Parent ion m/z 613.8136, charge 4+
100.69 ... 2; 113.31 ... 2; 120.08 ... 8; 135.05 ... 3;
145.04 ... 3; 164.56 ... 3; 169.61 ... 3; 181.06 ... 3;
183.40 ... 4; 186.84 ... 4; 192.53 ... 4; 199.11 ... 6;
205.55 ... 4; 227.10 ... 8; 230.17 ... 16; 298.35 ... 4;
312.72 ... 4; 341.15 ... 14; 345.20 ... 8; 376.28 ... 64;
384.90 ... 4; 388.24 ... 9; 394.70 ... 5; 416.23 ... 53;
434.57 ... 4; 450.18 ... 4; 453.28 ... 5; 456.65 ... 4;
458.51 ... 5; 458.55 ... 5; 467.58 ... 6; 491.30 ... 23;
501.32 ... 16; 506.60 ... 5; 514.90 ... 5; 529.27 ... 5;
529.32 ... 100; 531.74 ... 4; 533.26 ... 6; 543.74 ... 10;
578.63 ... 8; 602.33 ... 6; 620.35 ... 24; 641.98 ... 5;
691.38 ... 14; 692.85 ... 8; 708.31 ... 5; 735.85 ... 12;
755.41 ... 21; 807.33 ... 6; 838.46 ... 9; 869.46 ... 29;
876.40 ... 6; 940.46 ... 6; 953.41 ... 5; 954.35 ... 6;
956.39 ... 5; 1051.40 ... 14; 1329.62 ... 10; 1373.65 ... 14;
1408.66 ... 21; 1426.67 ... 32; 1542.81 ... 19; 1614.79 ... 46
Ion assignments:
y1: 376.28
y2: 491.30
y3: 620.35
y4: 691.38
y5: 838.46
y7^2: 531.74
y10: 1373.65
y11^2: 735.85
b1: 345.20
b2: 416.23
b3: 529.32
b5: 755.41
b6: 869.46
b13: 1614.79
y3-H2O: 602.33
a2: 388.24
a3: 501.32
internal-PE-CO: 199.11
internal-PE: 227.10
internal-PEN: 341.15
Imm-F: 120.08
cleaved tag: 230.17
Top hit: (+229.16)-DAIPENLPPLTADFAEDK(+229.16) with a calcium ion in place of two protons (+37.947 Da) (unlocalised) 0.90
From protein: Albumin (ALB, P02769)
Protein's organism: Bos taurus

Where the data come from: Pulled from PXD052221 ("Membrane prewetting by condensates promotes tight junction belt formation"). Sample organism: Canis lupus familiaris. Time-resolved APEX2 proximity proteomics of ZO-1 in MDCK-II cells after a calcium switch, to follow how tight junction composition changes during belt assembly. Samples are compared with the calcium-depleted state (time zero) using TMT10plex labelling. Sample conditions: strain: MDCK-II. The peptides come from proteins digested with trypsin. Instrument for these spectra: Orbitrap Fusion Lumos.